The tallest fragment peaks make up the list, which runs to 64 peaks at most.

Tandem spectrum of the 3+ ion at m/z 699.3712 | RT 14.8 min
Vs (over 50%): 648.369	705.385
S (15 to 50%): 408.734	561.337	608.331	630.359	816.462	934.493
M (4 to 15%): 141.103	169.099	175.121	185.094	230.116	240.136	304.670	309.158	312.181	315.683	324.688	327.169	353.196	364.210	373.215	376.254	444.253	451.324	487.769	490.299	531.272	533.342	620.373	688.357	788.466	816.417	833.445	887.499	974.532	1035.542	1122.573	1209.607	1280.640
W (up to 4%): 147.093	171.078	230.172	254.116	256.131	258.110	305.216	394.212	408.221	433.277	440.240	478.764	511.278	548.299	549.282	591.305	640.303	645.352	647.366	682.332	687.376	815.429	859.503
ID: (tmtpro)-AGGASPAASSTTQPPAQHR
Confidence: 99%
Close rivals: -
Modified residues: a TMTpro tag on the N-terminus
Formula: C81[13C]7H143N27[15N]2O30
Error: +8.9 ppm
Backbone bonds with an ion: 17 of 18
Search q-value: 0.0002
From protein: Interferon regulatory factor 2-binding protein 1 (Irf2bp1, Q8R3Y8)
Organism: Mus musculus
Stretches of unproven order: P6-A7
Explained peaks:
141.103	int PA-CO
169.099	int PA
175.121	y1
185.094	int SP
230.116	int TQ
240.136	int PAA
256.131	int ASP
304.670	y5^2+
305.216	cleaved tag
309.158	int TQP-H2O
312.181	y2
327.169	int TQP
353.196	y6^2+
376.254	b1
394.212	int QPPA
433.277	b2
440.240	y3
490.299	b3
511.278	y4
531.272	int PPAQH
533.342	a4
561.337	b4
591.305	y5-NH3
608.331	y5
620.373	a5
630.359	b5-H2O
648.369	b5
688.357	y6-NH3
705.385	y6
788.466	a7
816.417	y7-NH3
816.462	b7
833.445	y7
859.503	a8
887.499	b8
934.493	y8
974.532	b9
1035.542	y9
1122.573	y10
1209.607	y11
1280.640	y12

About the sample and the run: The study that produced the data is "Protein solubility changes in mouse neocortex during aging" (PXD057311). Organism(s): Mus musculus. Recorded for this sample: run type: fraction series; material: neocortex; fraction: basic pH fraction 42. The proteins had been digested by trypsin. How were the spectra acquired? On Orbitrap Exploris 480, using HCD.